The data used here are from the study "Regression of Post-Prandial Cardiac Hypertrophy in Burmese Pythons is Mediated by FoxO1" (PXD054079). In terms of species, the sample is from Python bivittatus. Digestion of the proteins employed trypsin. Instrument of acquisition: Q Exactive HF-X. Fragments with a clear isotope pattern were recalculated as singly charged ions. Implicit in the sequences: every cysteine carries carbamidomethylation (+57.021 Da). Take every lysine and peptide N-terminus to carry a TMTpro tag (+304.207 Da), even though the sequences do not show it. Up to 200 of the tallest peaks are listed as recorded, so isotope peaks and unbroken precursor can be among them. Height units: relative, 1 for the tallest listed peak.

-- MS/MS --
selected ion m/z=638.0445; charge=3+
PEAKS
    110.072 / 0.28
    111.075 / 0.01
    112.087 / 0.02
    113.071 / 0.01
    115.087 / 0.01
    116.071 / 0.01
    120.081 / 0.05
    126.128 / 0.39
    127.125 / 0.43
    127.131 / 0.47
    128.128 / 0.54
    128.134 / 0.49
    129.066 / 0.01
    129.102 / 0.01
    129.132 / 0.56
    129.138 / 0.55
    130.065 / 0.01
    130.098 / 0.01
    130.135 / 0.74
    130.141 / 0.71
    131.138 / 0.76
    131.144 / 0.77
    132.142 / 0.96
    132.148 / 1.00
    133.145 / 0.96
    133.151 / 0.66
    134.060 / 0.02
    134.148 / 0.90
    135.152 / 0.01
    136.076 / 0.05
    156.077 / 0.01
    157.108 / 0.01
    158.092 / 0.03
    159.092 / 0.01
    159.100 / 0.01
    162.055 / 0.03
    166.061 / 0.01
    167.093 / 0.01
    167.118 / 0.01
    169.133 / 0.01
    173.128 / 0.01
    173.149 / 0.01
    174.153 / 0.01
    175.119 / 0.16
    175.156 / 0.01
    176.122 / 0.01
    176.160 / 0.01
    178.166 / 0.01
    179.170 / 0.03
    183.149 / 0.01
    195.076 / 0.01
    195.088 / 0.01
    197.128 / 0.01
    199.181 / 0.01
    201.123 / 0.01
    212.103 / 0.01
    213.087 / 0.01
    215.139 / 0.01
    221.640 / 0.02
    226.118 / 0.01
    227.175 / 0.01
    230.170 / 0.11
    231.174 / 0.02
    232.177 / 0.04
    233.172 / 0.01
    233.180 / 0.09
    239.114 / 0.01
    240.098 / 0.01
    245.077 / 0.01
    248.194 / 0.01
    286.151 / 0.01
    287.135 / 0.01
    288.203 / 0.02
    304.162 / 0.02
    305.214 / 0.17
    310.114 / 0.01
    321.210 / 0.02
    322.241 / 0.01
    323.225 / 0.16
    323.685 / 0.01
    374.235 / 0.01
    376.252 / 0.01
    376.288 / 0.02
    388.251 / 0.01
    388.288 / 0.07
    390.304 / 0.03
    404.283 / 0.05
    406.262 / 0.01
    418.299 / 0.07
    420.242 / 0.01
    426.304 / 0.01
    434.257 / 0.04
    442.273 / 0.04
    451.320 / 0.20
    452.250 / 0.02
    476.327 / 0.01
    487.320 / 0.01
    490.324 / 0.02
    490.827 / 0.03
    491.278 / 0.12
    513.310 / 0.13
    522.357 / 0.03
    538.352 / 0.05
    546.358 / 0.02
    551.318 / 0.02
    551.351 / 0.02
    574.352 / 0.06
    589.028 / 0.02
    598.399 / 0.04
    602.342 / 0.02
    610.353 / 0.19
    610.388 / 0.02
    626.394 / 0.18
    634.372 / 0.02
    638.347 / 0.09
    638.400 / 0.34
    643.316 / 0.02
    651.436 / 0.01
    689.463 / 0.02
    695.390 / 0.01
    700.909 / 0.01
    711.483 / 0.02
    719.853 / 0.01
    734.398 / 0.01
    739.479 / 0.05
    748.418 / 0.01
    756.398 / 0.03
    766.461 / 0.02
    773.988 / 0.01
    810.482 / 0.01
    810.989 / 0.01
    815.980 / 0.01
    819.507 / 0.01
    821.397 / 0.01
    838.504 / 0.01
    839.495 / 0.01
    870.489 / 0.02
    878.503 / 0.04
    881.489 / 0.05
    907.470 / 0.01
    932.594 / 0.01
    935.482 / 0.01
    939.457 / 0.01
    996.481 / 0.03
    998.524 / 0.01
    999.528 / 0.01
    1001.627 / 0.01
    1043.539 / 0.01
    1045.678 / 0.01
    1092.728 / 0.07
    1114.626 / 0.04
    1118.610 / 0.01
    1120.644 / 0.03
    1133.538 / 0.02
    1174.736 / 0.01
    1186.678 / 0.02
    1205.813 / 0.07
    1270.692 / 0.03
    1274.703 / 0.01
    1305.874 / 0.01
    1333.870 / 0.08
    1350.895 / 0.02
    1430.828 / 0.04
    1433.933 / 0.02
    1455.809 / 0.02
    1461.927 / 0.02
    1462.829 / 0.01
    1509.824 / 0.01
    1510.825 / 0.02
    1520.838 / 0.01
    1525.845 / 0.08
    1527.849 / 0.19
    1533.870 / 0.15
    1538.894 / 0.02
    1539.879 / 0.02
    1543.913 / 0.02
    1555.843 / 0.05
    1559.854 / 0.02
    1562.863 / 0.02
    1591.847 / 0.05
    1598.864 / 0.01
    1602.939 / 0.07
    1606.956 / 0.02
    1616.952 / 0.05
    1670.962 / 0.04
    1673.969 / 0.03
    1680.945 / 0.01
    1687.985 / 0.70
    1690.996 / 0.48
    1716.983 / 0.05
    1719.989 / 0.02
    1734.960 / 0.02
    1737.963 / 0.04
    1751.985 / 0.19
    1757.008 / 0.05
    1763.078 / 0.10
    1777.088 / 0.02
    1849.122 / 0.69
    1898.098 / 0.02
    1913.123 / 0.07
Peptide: IKELLQQM(+15.99)ER (0.90)
Molecular formula: C71[13C]14H148N18[15N]4O24S
Precursor error: +0.4 ppm
Share of listed intensity explained: 63%
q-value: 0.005
Precursor neutral mass: 1911.112 Da
Residues whose order the peaks leave open: K2-E3
Peak identities: 112.09 -> imm(R-NH3) | 126.13 -> tag reporter | 127.13 -> tag reporter | 127.13 -> tag reporter | 128.13 -> tag reporter | 128.13 -> tag reporter | 129.13 -> tag reporter | 129.14 -> tag reporter | 130.14 -> tag reporter | 130.14 -> tag reporter | 131.14 -> tag reporter | 131.14 -> tag reporter | 132.14 -> tag reporter | 132.15 -> tag reporter | 133.15 -> tag reporter | 133.15 -> tag reporter | 134.15 -> tag reporter | 135.15 -> tag reporter | 157.11 -> y1-H2O+ | 158.09 -> y1-NH3+ | 175.12 -> y1+ | 176.12 -> y1+ isotope | 286.15 -> y2-H2O+ | 287.14 -> y2-NH3+ | 304.16 -> y2+ | 305.21 -> tag ion | 390.30 -> a1+ | 418.30 -> b1+ | 490.32 -> b3++ | 490.83 -> b3++ isotope | 538.35 -> b4-NH3++ | 643.32 -> y5-CH4SO+ | 756.40 -> y6-CH4SO+ | 998.52 -> y8-CH4SO+ | 999.53 -> y8-CH4SO+ isotope | 1092.73 -> b4+ | 1205.81 -> b5+ | 1305.87 -> a6+ | 1333.87 -> b6+ | 1430.83 -> y9-CH4SO+ | 1433.93 -> a7+ | 1461.93 -> b7+ | 1719.99 -> b9-H2O+